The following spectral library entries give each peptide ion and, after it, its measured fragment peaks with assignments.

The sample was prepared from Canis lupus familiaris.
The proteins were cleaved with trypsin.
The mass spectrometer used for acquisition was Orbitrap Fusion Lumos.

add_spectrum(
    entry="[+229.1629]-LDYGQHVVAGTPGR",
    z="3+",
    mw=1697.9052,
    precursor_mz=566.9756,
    x=[101.071,110.071,136.076,155.082,158.093,171.113,171.149,172.108,175.119,186.088,209.140,215.114,221.104,230.171,237.135,248.181,269.161,312.167,315.260,318.193,329.193,339.688,343.255,376.276,386.298,412.232,430.240,440.731,447.252,449.244,457.279,458.282,469.253,487.263,507.783,514.275,540.289,549.292,558.301,571.316,593.350,613.342,621.345,639.358,657.369,677.367,678.367,695.394,712.413,738.426,756.437,766.425,777.429,778.431,788.412,805.422,806.425,893.496,898.465,915.489,925.473,943.485,977.612,1042.554],
    ab=[1,51,2,2,3,1,2,3,6,1,8,1,2,10,5,1,3,28,2,2,9,2,4,1,1,1,1,1,2,2,1,26,2,14,4,3,2,5,35,1,2,7,11,5,75,1,24,15,2,1,27,2,1,28,1,4,100,5,8,15,4,34,1,6],
    ion=["imm Q","imm H","imm Y","internal PG","y1-NH3","internal VA","","","y1","internal GQ","internal HV-CO","y2-NH3","","whole tag","internal HV","","","y3-NH3","a1","","y3","","b1","","","y4-H2O","y4","","y9^2","","","b2","y5-H2O","y5","","","y6-H2O","","y6","b8^2","a3","","b3","y7-H2O","y7","","b4","","","y8-H2O","y8","","","a5","b5-H2O","","b5","y9","","a6","b6-H2O","b6","","b7"]
)
Probability: 0.99

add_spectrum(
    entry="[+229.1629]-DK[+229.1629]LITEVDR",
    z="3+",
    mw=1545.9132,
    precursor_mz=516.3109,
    x=[110.072,120.081,158.055,158.092,173.149,175.119,176.160,230.170,248.181,255.109,273.119,273.212,274.316,337.733,343.254,344.214,345.197,349.211,351.731,372.189,376.276,385.108,389.214,391.288,394.276,415.250,417.267,433.298,443.352,488.306,489.358,498.267,506.334,510.646,532.365,548.339,612.273,619.306,629.395,659.888,689.332,732.388,774.511,808.405,815.540,836.402,845.472,875.565,900.628,928.625,1029.673,1031.705,1048.621,1130.718,1158.715,1202.731,1215.679,1218.688,1232.673,1236.692,1317.358,1372.810,1388.787,1391.806],
    ab=[13,4,4,7,6,65,6,54,6,4,6,6,4,10,4,4,13,6,11,4,18,4,11,13,9,6,14,13,4,6,4,4,6,5,11,4,4,12,6,8,8,10,5,4,19,11,6,8,8,19,8,100,4,5,34,13,3,4,5,8,3,28,7,48],
    ion=["","","","y1-NH3","","y1","","whole tag","","","y2-NH3","","","","","","b1","","b2^2","y3-NH3","","","y3","","","","","","","","","","b5-H2O^2","","","","","y5","b7^2","","","y6","","","b3","","y7","","a4","b4","b5","","","a6","b6","y8","","","","","","b8","",""]
)
Probability: 0.99